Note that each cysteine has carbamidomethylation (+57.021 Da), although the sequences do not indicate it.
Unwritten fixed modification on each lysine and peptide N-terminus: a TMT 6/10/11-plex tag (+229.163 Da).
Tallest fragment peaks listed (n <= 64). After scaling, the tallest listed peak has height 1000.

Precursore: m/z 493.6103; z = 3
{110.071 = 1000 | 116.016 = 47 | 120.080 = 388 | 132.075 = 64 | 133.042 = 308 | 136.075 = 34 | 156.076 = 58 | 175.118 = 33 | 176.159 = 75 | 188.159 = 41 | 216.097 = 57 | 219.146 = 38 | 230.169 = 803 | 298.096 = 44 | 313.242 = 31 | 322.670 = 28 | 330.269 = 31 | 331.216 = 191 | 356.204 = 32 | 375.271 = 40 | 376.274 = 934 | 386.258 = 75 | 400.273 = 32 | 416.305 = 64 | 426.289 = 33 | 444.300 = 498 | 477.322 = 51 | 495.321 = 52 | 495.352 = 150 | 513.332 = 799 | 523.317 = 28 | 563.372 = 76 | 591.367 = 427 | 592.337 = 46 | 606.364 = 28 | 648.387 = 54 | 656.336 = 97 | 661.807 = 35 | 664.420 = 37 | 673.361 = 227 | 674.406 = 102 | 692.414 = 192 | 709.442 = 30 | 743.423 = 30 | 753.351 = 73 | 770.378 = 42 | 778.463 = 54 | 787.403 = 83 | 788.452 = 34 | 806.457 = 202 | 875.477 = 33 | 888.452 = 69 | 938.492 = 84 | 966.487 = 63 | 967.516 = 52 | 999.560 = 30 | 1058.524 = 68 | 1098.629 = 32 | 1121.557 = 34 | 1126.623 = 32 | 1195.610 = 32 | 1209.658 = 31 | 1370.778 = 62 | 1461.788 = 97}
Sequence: TLFTNCHK
P(correct): 99%
Chemical formula: C60[13C]8H109N15[15N]2O17S; Precursor mass error: -1.8 ppm; Share of listed intensity explained: 80%; From protein: Fibronectin type-III domain-containing protein (NEMVEDRAFT_v1g242265, A7S1W3); Residues: 2321-2328; Observed mass: 1477.809 Da; Stretches of unproven order: none
Fragment matches: y(1) (376.274); y(2) (513.332); y(3) (673.361); y(4) (787.403); y(5) (888.452); b(1) (331.216); b(2) (444.300); b(3) (591.367); b(4) (692.414); b(5) (806.457); b(6) (966.487); y(2)-H2O (495.321); y(3)-NH3 (656.336); y(4)-NH3 (770.378); b(2)-H2O (426.289); b(4)-H2O (674.406); b(5)-H2O (788.452); a(2) (416.305); a(3) (563.372); a(4) (664.420); a(5) (778.463); a(6) (938.492); internal TN (216.097); internal CH (298.096); immonium H (110.071); immonium F (120.080); immonium C(cam) (133.042); intact tag (230.169)

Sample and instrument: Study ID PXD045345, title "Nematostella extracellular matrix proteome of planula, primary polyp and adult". Material from Nematostella vectensis was analysed. The sample: material: decellularized mesoglea (extracellular matrix). Proteolysis: trypsin. Instrument | Q Exactive.